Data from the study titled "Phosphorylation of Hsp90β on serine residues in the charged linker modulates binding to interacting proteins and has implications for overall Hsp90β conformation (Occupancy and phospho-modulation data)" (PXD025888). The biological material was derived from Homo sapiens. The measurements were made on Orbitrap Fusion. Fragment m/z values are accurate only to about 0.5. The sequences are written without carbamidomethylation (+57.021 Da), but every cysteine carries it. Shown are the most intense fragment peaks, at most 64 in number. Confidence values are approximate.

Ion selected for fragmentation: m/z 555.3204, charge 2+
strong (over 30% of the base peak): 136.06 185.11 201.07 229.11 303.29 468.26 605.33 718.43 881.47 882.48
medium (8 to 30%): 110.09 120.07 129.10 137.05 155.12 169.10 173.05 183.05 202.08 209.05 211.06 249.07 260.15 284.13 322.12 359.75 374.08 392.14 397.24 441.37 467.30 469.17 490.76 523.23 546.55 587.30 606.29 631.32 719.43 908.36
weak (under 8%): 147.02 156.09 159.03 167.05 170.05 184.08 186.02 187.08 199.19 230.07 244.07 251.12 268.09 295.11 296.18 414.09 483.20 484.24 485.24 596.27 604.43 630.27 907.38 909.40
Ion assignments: {"185.11": "y1 +R[Label:13C(6)15N(4)]", "284.13": "y2 +V", "397.24": "y3 +I", "468.26": "y4 +A", "605.33": "y5 +H", "303.29": "y5^2", "718.43": "y6 +L", "359.75": "y6^2", "881.47": "y7 +Y", "441.37": "y7^2", "490.76": "y8^2 +V", "229.11": "b2 +EV", "392.14": "b3 +Y", "167.05": "y1-H2O", "587.30": "y5-H2O", "211.06": "b2-H2O", "374.08": "b3-H2O", "907.38": "b8-H2O", "201.07": "a2", "546.55": "p-H2O^2", "110.09": "immonium H", "136.06": "immonium Y", "469.17": "y4 13C", "606.29": "y5 13C", "719.43": "y6 13C", "882.48": "y7 13C"}
Rank 1: EVYLHAIVR[Label:13C(6)15N(4)]
Confidence: very strong, 99%
Next best: none close
Calculated monoisotopic mass: 1108.6268 Da
Error: -0.5 ppm
Share of listed intensity explained: 71%
Backbone bonds with an ion: 8 of 8
From protein: Valine--tRNA ligase (VARS1, P26640)
Position in protein: 848-856
Protein's organism: Homo sapiens
Precursor neutral mass: 1108.626 Da
Order taken from the database: none